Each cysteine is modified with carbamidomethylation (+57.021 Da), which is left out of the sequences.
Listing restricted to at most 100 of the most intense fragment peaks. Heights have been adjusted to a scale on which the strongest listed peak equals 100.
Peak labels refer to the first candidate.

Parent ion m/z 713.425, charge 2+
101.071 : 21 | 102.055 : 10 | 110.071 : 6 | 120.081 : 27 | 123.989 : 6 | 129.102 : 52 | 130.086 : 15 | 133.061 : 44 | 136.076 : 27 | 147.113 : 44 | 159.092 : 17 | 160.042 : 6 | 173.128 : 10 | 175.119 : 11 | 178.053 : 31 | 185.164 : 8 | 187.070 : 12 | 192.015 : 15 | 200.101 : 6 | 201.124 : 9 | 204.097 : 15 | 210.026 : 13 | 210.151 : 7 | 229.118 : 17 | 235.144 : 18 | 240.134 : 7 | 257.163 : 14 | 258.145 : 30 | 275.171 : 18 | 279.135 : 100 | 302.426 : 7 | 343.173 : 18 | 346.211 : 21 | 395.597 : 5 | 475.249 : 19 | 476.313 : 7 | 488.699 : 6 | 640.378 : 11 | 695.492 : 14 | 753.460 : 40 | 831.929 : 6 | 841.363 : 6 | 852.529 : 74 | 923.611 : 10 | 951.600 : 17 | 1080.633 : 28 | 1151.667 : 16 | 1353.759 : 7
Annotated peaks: y1 (147.113), y2 (275.171), y3 (346.211), y4 (475.249), b3 (343.173), b6 (640.378), b7 (753.460), b8 (852.529), b9 (951.600), b10 (1080.633), b11 (1151.667), y1-H2O (129.102), y1-NH3 (130.086), y2-H2O (257.163), y2-NH3 (258.145), Q immonium (101.071), E immonium (102.055)
Candidate: RADLIALVVEAQK
Assignment confidence: near certain, 99%
Other candidates: -
Mods: none | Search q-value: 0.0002 | Residues whose order the peaks leave open: R1-D3, L4-A6

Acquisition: Protease: trypsin. Mass spectrometer used: Orbitrap Fusion. Note that fragments of known charge are reported as if singly charged.